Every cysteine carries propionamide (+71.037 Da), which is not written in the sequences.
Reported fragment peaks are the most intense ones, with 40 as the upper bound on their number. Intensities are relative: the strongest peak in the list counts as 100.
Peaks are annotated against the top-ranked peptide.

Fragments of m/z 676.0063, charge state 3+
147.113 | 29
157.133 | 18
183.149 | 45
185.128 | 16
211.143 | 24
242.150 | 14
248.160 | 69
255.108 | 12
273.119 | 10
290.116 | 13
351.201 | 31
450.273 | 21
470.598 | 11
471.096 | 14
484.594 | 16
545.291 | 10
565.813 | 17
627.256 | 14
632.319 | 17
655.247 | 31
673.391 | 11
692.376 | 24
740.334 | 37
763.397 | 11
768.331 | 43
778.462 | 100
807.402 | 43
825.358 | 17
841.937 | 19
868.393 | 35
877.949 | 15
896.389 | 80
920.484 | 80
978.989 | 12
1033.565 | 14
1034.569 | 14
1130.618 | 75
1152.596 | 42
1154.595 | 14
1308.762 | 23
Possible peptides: unidentified

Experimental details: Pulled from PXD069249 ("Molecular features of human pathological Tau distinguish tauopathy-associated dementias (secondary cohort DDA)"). The biological material was derived from Homo sapiens. Recorded for this sample: material: brain tissue, Brodmann area 39; extract: sarkosyl-insoluble fraction; clinical group: progressive supranuclear palsy. The peptides result from digestion with trypsin. Peptides were fragmented with HCD and the spectra were recorded on Q Exactive HF.